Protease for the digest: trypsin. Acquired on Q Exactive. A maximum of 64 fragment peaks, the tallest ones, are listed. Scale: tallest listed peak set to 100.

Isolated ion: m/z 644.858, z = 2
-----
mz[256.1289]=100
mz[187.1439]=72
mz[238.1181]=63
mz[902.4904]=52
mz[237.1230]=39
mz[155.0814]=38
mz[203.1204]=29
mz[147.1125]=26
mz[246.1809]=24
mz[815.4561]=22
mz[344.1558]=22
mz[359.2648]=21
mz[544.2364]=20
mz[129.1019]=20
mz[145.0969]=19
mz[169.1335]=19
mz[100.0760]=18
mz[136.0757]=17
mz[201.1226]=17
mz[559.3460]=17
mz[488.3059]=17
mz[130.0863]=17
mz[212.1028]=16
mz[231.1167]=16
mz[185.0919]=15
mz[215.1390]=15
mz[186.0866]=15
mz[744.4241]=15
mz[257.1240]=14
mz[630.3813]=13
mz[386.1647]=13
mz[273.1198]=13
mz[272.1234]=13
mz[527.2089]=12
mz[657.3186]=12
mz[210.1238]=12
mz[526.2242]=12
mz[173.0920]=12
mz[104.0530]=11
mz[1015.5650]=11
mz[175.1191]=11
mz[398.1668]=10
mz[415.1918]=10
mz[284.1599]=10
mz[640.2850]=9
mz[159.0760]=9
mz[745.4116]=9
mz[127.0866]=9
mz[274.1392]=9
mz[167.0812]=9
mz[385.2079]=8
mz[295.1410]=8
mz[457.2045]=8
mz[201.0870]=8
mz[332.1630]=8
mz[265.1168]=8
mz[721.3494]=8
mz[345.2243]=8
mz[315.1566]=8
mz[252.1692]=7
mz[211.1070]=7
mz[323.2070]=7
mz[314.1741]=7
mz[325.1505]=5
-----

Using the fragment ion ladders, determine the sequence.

Since the precursor at m/z 644.858 has charge 2+, its neutral mass is 1287.701 Da.

y series, read from the C-terminus, starting from water plus a proton (19.018):
y1 147.1125: +128.0947 = K
y2 246.1809: +99.0684 = V
y3 359.2648: +113.0839 = L/I
y4 488.3059: +129.0411 = E
y5 559.3460: +71.0401 = A
y6 630.3813: +71.0353 = A
y7 744.4241: +114.0428 = N
y8 815.4561: +71.0320 = A
y9 902.4904: +87.0343 = S
Taking the last y ion from MH+ leaves 386.22 = a gap that this step does not resolve

b series | from N-terminus | start H+ (1.007):
b2 173.0920: +172.0847 = possibly A + T
b3 274.1392: +101.0472 = T

The complement of y 902.4904 lies 113.09 from b 274.1392: L/I

From these steps alone: <172.0847>TLSANAAELVK. Leu and Ile weigh the same, so both are written L.

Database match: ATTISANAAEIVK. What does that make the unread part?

172.0847: AT, 172.085 by calculation
Whole peptide: calculated 1287.703 Da, measured 1287.701.

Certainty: secure, 99%
Peaks accounted for: b3-H2O 256.1289 | y9 902.4904 | b2-H2O 155.0814 | y1 147.1125 | y2 246.1809 | y8 815.4561 | int. SANA 344.1558 | y3 359.2648 | y1-H2O 129.1019 | a2 145.0969 | y5 559.3460 | y4 488.3059 | y1-NH3 130.0863 | y7 744.4241 | int. ANA 257.1240 | y6 630.3813 | int. NAAE 386.1647 | int. SAN 273.1198 | int. AAE 272.1234 | b2 173.0920 | b3 274.1392 | int. AAEI 385.2079